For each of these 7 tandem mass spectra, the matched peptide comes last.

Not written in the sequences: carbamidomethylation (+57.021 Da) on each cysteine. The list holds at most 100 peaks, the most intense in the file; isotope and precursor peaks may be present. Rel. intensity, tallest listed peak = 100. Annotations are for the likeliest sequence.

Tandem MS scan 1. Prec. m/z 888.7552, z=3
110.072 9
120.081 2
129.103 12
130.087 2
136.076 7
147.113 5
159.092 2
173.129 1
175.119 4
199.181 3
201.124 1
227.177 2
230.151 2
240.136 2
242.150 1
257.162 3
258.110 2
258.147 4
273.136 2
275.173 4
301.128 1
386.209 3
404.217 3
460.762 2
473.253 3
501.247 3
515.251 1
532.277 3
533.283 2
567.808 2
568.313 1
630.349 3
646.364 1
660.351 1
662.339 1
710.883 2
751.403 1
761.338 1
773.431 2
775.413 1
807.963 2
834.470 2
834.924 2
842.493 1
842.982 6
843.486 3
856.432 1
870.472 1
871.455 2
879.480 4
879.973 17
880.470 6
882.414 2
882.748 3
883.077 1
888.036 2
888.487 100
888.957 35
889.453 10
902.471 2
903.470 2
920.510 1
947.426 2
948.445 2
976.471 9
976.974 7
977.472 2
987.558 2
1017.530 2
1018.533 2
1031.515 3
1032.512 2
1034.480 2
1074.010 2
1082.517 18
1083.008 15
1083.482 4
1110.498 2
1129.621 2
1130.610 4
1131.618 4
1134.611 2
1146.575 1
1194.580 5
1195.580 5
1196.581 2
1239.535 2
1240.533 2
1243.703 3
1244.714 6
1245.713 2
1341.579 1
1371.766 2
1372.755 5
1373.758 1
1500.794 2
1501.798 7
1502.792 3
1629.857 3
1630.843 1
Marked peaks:
mz,ion
175.119,y(1)
773.431,y(6)
920.510,y(7)
460.762,y(7)++
1134.611,y(9)
567.808,y(9)++
834.924,y(14)++
976.471,y(17)++
1082.517,y(19)++
201.124,b(2)
501.247,b(4)
1017.530,y(8)-H2O
1018.533,y(8)-NH3
1074.010,y(19)-NH3++
173.129,a(2)
473.253,a(4)
110.072,H immonium
120.081,F immonium
136.076,Y immonium
568.313,y(9)++ isotope
976.974,y(17)++ isotope
977.472,y(17)++ 2nd isotope
Call: VTYHPDGPEGQAYDVDFTPPFRR
Confidence: highly likely
Could also be: none
Mods: none
Formula: C121H170N32O37
Taxon: Homo sapiens

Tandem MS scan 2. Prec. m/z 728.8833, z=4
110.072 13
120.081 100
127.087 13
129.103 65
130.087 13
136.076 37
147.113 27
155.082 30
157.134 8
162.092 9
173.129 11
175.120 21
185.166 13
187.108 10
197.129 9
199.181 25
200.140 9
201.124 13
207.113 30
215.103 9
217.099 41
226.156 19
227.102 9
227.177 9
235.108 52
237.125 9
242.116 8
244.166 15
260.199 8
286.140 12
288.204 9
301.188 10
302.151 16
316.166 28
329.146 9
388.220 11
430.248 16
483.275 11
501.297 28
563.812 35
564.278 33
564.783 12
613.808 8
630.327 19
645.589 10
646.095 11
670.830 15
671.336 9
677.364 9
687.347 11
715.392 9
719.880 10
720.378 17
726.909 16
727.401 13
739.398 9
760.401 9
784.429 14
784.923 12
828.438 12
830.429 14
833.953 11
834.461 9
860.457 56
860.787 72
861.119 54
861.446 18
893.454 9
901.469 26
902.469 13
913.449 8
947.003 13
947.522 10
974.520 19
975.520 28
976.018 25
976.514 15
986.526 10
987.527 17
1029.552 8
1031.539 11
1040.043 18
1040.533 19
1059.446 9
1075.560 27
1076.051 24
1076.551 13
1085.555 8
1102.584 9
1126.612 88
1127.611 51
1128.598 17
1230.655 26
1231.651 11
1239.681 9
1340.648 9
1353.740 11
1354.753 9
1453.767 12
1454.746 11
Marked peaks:
mz,ion
147.113,y(1)
244.166,y(2)
301.188,y(3)
388.220,y(4)
501.297,y(5)
715.392,y(7)
830.429,y(8)
901.469,y(9)
1029.552,y(10)
1126.612,y(11)
563.812,y(11)++
1239.681,y(12)
1353.740,y(13)
677.364,y(13)++
726.909,y(14)++
784.429,y(15)++
833.953,y(16)++
947.003,y(18)++
975.520,y(19)++
1040.043,y(20)++
1075.560,y(21)++
860.457,y(25)+++
645.589,y(25)++++
235.108,b(2)
129.103,y(1)-H2O
130.087,y(1)-NH3
226.156,y(2)-H2O
1031.539,y(20)-NH3++
217.099,b(2)-H2O
316.166,b(3)-H2O
207.113,a(2)
127.087,int PG-CO
155.082,int PG
173.129,int IS-CO
187.108,int SV
197.129,int VP
200.140,int KA
201.124,int IS
215.103,int VD
227.102,int PE
242.116,int SGP
286.140,int ADV
302.151,int PGF
329.146,int DVN
430.248,int PGFK
630.327,int PGFKAE
120.081,F immonium
834.461,y(16)++ isotope
860.787,y(25)+++ isotope
861.119,y(25)+++ 2nd isotope
861.446,y(25)+++ 3rd isotope
902.469,y(9) isotope
976.018,y(19)++ isotope
976.514,y(19)++ 2nd isotope
1127.611,y(11) isotope
1354.753,y(13) isotope
Call: FSVPGFKAEGPEVDVNLPKADVDISGPK
Confidence: almost certain
Could also be: none
Mods: none
Formula: C132H206N32O42
Taxon: Homo sapiens

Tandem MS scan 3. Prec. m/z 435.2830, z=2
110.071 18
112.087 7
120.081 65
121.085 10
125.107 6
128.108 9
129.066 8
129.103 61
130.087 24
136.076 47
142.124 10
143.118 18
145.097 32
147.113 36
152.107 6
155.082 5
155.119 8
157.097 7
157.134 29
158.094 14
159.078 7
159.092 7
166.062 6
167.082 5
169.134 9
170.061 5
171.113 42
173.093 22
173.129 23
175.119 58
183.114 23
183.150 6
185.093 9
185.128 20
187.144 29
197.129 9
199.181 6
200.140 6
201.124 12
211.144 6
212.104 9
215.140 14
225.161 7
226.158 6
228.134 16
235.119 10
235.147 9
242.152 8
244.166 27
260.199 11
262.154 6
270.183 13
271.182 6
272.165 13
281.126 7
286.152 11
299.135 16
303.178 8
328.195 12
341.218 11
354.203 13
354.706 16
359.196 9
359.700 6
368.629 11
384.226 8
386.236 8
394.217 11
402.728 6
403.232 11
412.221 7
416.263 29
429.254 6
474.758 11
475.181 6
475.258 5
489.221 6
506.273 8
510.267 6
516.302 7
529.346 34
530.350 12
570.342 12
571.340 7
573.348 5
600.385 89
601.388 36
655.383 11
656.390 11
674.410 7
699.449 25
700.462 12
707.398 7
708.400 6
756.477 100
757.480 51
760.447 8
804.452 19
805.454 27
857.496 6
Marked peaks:
mz,ion
175.119,y(1)
303.178,y(2)
416.263,y(3)
529.346,y(4)
600.385,y(5)
699.449,y(6)
756.477,y(7)
171.113,b(2)
270.183,b(3)
341.218,b(4)
158.094,y(1)-NH3
286.152,y(2)-NH3
143.118,a(2)
228.134,int GVA
112.087,R-NH3 immonium
530.350,y(4) isotope
601.388,y(5) isotope
757.480,y(7) isotope
Call: IGVAILQR
Confidence: almost certain
Could also be: none
Mods: none
Formula: C39H72N12O10
Taxon: Homo sapiens

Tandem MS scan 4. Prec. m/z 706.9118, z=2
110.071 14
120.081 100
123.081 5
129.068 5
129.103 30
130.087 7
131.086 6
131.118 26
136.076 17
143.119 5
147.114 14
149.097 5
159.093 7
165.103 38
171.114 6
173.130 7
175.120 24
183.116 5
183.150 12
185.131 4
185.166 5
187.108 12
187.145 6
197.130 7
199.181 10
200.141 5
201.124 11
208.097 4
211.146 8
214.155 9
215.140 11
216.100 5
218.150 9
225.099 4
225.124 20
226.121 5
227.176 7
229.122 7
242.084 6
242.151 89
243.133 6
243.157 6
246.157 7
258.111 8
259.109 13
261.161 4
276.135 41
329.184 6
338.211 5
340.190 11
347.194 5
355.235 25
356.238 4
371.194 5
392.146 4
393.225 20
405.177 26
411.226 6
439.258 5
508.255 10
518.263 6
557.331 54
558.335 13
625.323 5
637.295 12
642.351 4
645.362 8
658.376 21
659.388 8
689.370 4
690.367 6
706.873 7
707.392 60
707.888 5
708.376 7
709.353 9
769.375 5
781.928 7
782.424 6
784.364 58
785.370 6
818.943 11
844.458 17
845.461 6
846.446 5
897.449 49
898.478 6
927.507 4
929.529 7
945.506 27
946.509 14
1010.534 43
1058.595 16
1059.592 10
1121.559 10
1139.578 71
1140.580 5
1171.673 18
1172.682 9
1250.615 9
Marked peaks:
mz,ion
147.114,y(1)
218.150,y(2)
347.194,y(3)
557.331,y(5)
658.376,y(6)
844.458,y(7)
945.506,y(8)
1058.595,y(9)
1171.673,y(10)
242.151,b(2)
355.235,b(3)
129.103,y(1)-H2O
130.087,y(1)-NH3
200.141,y(2)-H2O
201.124,y(2)-NH3
329.184,y(3)-H2O
225.124,b(2)-NH3
338.211,b(3)-NH3
214.155,a(2)
340.190,int PLE
411.226,int PLEA
159.093,W immonium
356.238,b(3) isotope
558.335,y(5) isotope
845.461,y(7) isotope
946.509,y(8) isotope
1059.592,y(9) isotope
1172.682,y(10) isotope
Call: LQLLTWTPLEAK
Confidence: almost certain
Could also be: none
Mods: none
Formula: C67H109N15O18
Taxon: Homo sapiens

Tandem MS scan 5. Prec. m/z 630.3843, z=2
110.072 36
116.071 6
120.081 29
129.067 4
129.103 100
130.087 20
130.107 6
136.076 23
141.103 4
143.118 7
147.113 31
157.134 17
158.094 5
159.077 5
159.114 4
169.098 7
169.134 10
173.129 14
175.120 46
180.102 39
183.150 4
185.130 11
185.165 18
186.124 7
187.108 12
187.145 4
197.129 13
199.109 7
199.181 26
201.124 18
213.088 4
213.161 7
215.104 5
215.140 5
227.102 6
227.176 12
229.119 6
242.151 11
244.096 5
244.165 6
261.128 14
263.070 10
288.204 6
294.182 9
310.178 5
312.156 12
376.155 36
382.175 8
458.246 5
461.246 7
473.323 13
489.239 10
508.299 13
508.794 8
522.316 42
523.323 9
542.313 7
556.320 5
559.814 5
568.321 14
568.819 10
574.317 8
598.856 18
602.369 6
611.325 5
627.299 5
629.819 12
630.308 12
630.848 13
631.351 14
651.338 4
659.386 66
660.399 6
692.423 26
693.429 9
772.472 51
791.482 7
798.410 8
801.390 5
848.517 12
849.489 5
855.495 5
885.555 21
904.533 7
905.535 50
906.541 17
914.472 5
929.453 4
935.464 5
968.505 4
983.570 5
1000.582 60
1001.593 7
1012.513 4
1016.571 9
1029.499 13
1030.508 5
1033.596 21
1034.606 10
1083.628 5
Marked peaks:
mz,ion
175.120,y(1)
288.204,y(2)
522.316,y(4)
692.423,y(6)
848.517,y(8)
905.535,y(9)
1033.596,y(10)
227.176,b(2)
158.094,y(1)-NH3
1016.571,y(10)-NH3
199.181,a(2)
110.072,H immonium
523.323,y(4) isotope
693.429,y(6) isotope
906.541,y(9) isotope
1034.606,y(10) isotope
Call: ILQGGVGIPHIR
Confidence: almost certain
Could also be: none
Mods: none
Formula: C57H98N18O14
Taxon: Homo sapiens

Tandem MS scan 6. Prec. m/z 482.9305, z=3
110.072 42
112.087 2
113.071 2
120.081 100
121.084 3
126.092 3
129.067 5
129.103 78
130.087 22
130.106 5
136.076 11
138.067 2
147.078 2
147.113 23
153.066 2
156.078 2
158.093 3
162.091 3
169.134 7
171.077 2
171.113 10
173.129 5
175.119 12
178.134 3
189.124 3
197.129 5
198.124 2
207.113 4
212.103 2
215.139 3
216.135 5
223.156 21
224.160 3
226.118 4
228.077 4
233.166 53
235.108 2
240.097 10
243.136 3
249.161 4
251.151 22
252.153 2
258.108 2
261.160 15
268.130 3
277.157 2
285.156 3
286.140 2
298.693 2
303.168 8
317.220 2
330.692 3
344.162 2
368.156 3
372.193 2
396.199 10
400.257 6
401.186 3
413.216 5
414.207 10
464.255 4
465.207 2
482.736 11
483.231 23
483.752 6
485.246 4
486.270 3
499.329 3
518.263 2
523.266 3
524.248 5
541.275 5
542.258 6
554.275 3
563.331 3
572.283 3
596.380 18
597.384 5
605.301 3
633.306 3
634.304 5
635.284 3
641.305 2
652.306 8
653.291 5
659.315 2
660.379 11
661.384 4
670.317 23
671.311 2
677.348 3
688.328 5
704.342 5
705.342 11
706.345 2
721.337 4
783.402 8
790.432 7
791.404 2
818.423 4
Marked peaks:
mz,ion
147.113,y(1)
317.220,y(3)
464.255,y(4)
563.331,y(5)
660.379,y(6)
330.692,y(6)++
251.151,b(2)
414.207,b(3)
485.246,b(4)
572.283,b(5)
659.315,b(6)
129.103,y(1)-H2O
130.087,y(1)-NH3
400.257,y(4)-CH4SO
499.329,y(5)-CH4SO
596.380,y(6)-CH4SO
298.693,y(6)-CH4SO++
396.199,b(3)-H2O
554.275,b(5)-H2O
641.305,b(6)-H2O
223.156,a(2)
285.156,int SSK-H2O
303.168,int SSK
344.162,int PVM[Oxidation]
401.186,int PVM[Oxidation]G
110.072,H immonium
136.076,Y immonium
130.106,y(1)-H2O isotope
224.160,a(2) isotope
252.153,b(2) isotope
597.384,y(6)-CH4SO isotope
661.384,y(6) isotope
Call: HLYASSKPVM[Oxidation]GLK
Confidence: almost certain
Could also be: none
Mods: oxidation on M10
Formula: C65H107N17O18S
Taxon: Homo sapiens

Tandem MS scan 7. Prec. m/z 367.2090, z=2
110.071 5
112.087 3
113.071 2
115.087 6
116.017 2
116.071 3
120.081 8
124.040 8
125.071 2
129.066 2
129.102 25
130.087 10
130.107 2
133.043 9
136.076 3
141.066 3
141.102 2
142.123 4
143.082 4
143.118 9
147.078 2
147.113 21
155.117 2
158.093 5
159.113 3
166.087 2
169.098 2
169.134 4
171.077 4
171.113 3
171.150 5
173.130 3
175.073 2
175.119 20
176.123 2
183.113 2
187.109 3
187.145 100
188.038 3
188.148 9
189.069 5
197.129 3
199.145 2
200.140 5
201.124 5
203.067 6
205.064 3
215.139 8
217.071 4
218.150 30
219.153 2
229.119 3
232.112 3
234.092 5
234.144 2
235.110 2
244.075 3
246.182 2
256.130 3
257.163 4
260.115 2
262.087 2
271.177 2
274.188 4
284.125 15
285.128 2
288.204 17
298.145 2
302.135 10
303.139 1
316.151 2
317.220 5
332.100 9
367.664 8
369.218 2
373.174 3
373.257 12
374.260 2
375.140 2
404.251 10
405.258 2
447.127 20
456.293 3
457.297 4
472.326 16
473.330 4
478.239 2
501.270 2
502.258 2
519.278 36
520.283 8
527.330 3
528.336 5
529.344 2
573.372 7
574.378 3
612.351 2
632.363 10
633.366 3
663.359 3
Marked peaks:
mz,ion
147.113,y(1)
218.150,y(2)
317.220,y(3)
404.251,y(4)
519.278,y(5)
632.363,y(6)
215.139,b(2)
129.102,y(1)-H2O
130.087,y(1)-NH3
200.140,y(2)-H2O
201.124,y(2)-NH3
501.270,y(5)-H2O
197.129,b(2)-H2O
187.145,a(2)
284.125,int DSV-H2O
302.135,int DSV
316.151,int LDS
373.174,int DSVA
130.107,y(1)-H2O isotope
188.148,a(2) isotope
219.153,y(2) isotope
285.128,int DSV-H2O isotope
303.139,int DSV isotope
405.258,y(4) isotope
520.283,y(5) isotope
633.366,y(6) isotope
Call: TLDSVAK
Confidence: almost certain
Could also be: none
Mods: none
Formula: C31H56N8O12
Taxon: Homo sapiens

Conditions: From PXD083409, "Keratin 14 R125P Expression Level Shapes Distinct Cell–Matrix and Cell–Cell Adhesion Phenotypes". The biological material was derived from Homo sapiens. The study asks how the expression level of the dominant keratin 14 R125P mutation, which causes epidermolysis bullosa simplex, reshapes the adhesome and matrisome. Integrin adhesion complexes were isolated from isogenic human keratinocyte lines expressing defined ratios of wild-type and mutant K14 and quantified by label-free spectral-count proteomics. The sample: material: integrin adhesion complexes from keratinocytes; time: 72 h culture; extract: DTBP-crosslinked integrin adhesion complex isolation, in-gel trypsin digestion. Proteolytic enzyme: trypsin. The mass spectrometer used for acquisition was Q Exactive HF.